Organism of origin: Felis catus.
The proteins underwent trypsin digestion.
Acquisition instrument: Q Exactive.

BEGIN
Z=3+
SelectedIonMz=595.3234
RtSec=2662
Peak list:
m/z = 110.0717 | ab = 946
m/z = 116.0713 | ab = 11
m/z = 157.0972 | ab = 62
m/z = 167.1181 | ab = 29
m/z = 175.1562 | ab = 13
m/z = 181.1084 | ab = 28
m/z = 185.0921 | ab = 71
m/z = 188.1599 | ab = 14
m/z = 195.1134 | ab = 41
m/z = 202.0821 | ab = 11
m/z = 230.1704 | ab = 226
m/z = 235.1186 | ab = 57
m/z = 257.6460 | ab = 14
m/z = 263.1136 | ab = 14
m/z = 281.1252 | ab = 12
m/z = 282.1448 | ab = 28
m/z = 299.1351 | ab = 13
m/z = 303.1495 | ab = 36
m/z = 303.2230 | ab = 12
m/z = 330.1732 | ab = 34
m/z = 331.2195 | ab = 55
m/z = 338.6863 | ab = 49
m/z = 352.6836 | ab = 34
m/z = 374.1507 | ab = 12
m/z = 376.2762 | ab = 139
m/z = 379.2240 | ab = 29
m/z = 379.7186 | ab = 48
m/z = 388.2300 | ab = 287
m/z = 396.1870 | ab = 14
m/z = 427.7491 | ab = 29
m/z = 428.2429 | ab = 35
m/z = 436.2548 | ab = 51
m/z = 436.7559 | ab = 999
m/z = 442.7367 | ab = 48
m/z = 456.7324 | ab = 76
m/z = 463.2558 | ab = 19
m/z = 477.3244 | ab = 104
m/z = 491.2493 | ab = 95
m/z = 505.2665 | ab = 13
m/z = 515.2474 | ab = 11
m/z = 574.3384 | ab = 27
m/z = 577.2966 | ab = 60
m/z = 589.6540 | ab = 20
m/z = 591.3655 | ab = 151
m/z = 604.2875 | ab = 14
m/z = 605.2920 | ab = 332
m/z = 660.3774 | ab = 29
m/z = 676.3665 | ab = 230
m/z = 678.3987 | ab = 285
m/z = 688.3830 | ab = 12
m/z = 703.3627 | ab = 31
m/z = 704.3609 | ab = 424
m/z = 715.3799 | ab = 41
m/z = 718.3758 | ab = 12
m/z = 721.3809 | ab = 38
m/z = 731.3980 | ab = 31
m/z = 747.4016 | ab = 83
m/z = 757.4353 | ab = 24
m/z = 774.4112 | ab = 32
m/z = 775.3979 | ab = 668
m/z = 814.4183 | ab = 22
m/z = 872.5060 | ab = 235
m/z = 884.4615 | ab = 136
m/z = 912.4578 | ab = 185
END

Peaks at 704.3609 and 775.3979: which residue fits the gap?
Observed 71.0370, residue mass 71.0371, matched to alanine (A).

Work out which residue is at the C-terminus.
Lysine, K.

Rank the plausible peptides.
{"[TMT6plex]-TC[Carbamidomethyl]NVAHPPSNTK[TMT6plex]": "99%"}

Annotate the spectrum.
436.76 y6²⁺, 110.07 imm(H), 775.40 b5, 704.36 b4, 605.29 b3, 388.23 y5²⁺, 678.40 y4, 872.51 y6, 676.37 a4, 230.17 intact tag, 912.46 b6, 591.37 y3, 376.28 y1, 884.46 a6, 477.32 y2, 491.25 b2, 747.40 a5, 456.73 b6²⁺, 185.09 internal PS, 157.10 internal PS-CO, 577.30 a3, 235.12 internal HP, 331.22 b1, 379.72 y5-NH3²⁺, 195.11 internal PP, 428.24 y6-NH3²⁺, 167.12 internal PP-CO, 427.75 y6-H2O²⁺, 379.22 y5-H2O²⁺, 282.14 internal PPS, 574.34 y3-NH3, 757.44 y5-H2O, 463.26 a2, 396.19 internal PPSN, 299.14 internal PSN, 374.15 internal C[Carbamidomethyl]NV, 718.38 y11-H2O²⁺, 303.22 a1, 281.13 internal PSN-H2O, 202.08 internal SN

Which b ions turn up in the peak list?
b1, b2, b3, b4, b5 and b6.